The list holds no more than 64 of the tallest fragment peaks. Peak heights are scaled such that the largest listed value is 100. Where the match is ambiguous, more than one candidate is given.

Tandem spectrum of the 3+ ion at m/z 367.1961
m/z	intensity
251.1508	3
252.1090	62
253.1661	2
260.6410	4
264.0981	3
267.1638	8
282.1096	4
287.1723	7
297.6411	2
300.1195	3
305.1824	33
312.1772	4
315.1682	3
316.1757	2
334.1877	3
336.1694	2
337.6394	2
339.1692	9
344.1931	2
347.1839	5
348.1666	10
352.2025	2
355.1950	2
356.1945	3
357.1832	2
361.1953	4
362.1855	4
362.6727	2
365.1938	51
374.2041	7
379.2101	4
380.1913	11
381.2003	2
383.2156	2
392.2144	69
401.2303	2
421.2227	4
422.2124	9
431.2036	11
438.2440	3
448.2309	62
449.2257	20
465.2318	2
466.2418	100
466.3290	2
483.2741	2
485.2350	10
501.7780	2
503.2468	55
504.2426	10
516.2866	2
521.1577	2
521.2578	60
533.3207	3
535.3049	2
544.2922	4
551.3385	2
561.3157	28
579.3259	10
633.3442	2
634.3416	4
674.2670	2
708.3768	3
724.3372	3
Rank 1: NHLTIESTGK (confidence 99%)
PTMs: none; Share of listed intensity explained: 76%; Organism: Myxococcus xanthus; Order not fixed by the main ion series: N1-H2, T8-K10
Matched peaks: 466.24 is b4; 392.21 is y4; 448.23 is b4-H2O; 252.11 is b2; 521.26 is y5; 503.25 is y5-H2O; 365.19 is b3; 305.18 is y3; 561.32 is b5-H2O; 348.17 is b3-NH3; 579.33 is b5; 287.17 is y3-H2O; 374.20 is y4-H2O; 347.18 is b3-H2O; 634.34 is y6; 361.20 is prec-H2O(3+); 251.15 is internal HL; 438.24 is a4

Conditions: The sample comes from Myxococcus xanthus DK 1622. Conditions of this sample: strain: DK1622 background; material: cells. Proteolytic enzyme: trypsin. Acquisition: HCD on Orbitrap Exploris 480.